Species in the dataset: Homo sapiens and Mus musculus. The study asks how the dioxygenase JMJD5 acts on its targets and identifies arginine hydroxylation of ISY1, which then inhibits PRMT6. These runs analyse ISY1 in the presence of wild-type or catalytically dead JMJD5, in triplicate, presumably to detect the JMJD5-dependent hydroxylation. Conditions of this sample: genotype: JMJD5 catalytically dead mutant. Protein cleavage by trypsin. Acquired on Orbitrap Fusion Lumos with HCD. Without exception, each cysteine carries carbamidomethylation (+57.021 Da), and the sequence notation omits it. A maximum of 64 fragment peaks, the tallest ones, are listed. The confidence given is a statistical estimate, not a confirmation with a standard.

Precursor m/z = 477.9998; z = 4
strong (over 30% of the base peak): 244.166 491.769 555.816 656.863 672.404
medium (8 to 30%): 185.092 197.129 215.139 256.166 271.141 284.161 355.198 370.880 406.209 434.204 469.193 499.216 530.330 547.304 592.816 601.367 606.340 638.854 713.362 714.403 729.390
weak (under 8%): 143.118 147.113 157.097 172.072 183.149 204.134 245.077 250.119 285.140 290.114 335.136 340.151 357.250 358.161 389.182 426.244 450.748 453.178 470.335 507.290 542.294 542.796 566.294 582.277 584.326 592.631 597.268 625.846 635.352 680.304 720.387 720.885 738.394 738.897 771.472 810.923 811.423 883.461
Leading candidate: VGNYYTTPIYRFRMK
Confidence: very high, 99%
Modified residues: none
Theoretical neutral mass: 1907.9716 Da
Error: -0.8 ppm
Intensity explained: 39%
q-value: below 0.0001
Stretches of unproven order: V1-G2, Y10-M14
Annotated peaks:
147.113,y1
450.748,y6 2+
507.290,y7 2+
555.816,y8 2+
370.880,y8 3+
606.340,y9 2+
656.863,y10 2+
738.394,y11 2+
157.097,b2
271.141,b3
434.204,b4
597.268,b5
883.461,y6-NH3
547.304,y8-NH3 2+
729.390,y11-H2O 2+
810.923,y12-H2O 2+
680.304,b6-H2O
406.209,a4
335.136,internal GNY
738.897,y11 2+ iso1
811.423,y12-H2O 2+ iso1
Looks chimeric with: EIDELIPK (2+), giving y2 244.166, y3 357.250, b3 358.161, y4 470.335, y6 714.403